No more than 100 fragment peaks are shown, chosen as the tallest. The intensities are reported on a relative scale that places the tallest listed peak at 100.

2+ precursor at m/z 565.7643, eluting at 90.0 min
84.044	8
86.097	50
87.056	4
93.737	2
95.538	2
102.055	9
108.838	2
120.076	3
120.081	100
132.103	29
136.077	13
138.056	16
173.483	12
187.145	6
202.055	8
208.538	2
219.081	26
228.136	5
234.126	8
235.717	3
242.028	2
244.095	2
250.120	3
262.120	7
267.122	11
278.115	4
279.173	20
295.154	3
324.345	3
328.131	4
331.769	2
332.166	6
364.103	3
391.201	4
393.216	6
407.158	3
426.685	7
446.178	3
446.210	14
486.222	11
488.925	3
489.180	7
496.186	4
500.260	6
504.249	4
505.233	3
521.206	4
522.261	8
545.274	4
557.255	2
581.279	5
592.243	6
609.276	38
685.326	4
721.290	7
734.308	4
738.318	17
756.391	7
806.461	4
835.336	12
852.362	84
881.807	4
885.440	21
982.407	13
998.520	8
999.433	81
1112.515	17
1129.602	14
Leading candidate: AM(ox)INYENFL (99%)
Elemental formula: C51H75N11O16S | Monoisotopic mass: 1129.5114 Da | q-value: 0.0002 | Organism: Homo sapiens | Measured neutral mass: 1129.514 Da
Annotation:
120.081  Imm-F
852.362  b7
999.433  b8
86.097  Imm-L/I
609.276  b5
132.103  y1
219.081  b2
279.173  y2
738.318  b6
446.210  b4
982.407  b8-NH3
136.077  Imm-Y
835.336  b7-NH3
102.055  Imm-E
84.044  Imm-E-H2O
234.126  internal NF-CO
522.261  y4
262.120  internal NF
721.290  b6-NH3
332.166  b3
393.216  y3
592.243  b5-NH3
228.136  internal IN
581.279  a5
87.056  Imm-N
521.206  internal NYEN
685.326  y5
278.115  internal NY
545.274  b5-CH4SO
391.201  internal INY
504.249  y4-H2O
407.158  internal NYE
250.120  internal NY-CO
505.233  y4-NH3
244.095  internal EN
557.255  parent-NH3++

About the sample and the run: The sample material stems from Homo sapiens. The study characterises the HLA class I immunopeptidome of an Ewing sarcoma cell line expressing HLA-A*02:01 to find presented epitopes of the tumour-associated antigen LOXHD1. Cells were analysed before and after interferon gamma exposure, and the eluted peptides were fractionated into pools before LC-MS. Sample preparation did not include digestion with a protease. Acquired on Orbitrap Fusion.